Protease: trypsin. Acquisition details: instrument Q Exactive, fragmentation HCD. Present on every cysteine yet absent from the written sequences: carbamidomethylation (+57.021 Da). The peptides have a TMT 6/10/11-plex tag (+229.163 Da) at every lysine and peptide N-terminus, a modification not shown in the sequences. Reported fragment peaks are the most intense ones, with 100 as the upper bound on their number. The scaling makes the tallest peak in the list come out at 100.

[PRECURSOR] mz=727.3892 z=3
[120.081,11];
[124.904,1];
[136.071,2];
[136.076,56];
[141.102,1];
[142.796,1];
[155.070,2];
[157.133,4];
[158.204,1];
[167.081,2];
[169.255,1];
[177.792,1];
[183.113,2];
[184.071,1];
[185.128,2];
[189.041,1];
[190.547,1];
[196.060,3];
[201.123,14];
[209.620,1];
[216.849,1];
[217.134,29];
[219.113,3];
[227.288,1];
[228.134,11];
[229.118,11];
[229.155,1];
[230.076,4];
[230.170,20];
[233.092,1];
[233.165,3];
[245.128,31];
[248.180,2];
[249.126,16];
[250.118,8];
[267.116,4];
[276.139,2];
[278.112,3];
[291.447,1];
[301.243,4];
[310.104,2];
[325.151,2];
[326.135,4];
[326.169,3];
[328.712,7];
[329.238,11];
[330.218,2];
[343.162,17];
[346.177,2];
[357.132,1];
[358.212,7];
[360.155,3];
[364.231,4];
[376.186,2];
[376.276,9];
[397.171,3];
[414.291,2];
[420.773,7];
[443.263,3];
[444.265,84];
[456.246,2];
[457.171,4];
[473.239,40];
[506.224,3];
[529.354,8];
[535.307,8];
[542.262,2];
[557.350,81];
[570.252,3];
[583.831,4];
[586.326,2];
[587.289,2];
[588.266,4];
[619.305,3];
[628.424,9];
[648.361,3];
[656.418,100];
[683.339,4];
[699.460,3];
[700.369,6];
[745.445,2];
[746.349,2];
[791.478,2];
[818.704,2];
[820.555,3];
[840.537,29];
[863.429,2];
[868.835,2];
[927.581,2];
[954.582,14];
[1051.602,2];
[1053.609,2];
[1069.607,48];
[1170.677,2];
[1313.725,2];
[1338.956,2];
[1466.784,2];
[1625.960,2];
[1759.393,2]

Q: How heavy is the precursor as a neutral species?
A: Neutral mass = 3 × (m/z − 1.00728) = 2179.146 Da.

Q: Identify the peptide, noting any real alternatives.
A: VDIVAINDPFIDLNYMV
Est. probability: 99%

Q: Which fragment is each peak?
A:
mz,ion
120.081,immonium F
136.076,immonium Y
157.133,internal AI-CO
185.128,internal AI
201.123,internal DI-CO
217.134,internal PF-CO
228.134,internal IN
229.118,internal DI
230.076,internal ND
230.170,intact tag
245.128,internal PF
249.126,y2
250.118,internal NY-CO
278.112,internal NY
301.243,a1
329.238,b1
343.162,internal IND
358.212,internal PFI
360.155,internal DPF
376.186,internal FID
444.265,b2
456.246,internal IDLN
473.239,internal DPFI
506.224,internal DLNY
529.354,a3
557.350,b3
586.326,internal PFIDL
628.424,a4
656.418,b4
700.369,internal PFIDLN
840.537,b6
954.582,b7
1051.602,b8-H2O
1069.607,b8
1313.725,b10